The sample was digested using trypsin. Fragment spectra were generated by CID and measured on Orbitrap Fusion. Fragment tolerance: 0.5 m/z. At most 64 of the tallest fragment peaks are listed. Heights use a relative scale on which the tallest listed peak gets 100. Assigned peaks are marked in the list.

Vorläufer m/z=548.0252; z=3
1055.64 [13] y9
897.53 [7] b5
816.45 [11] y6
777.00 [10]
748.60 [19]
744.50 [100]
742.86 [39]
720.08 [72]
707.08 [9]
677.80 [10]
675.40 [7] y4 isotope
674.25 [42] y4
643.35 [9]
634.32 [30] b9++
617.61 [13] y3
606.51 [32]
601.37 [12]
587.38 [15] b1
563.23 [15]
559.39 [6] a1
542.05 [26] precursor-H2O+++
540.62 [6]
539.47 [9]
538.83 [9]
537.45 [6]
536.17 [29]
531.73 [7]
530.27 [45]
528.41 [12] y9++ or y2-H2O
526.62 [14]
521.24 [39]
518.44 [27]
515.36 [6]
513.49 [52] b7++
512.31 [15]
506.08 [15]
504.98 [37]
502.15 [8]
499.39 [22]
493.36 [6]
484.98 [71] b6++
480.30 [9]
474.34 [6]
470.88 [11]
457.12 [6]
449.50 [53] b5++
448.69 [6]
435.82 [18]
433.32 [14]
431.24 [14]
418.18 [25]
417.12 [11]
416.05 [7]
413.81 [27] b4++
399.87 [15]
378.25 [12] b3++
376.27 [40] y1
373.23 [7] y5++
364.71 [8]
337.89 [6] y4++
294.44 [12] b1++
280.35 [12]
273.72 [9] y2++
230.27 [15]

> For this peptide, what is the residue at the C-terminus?
Lysine (K)

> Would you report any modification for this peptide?
Yes, the peptide carries a TMT 6/10/11-plex tag on the N-terminus, a TMT 6/10/11-plex tag on K1, acetylation on K9 and a TMT 6/10/11-plex tag on K10.

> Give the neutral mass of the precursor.
Neutral mass: 1641.054 Da; formula: (m/z − 1.00728) × 3.

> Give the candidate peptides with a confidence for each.
(+229.16)-K(+229.16)PAAAAGAK(+42.01)K(+229.16)
Estimated probability: 99%
Lower-ranked matches: -

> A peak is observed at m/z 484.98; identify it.
That peak, m/z 484.98, is b6++: the first 6 residues (KPAAAA), charge 2+.

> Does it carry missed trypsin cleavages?
No.

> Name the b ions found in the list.
b1, b3, b4, b5, b6, b7 and b9.

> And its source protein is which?
Histone H1.4 (H1-4, P10412), residues 160 to 169.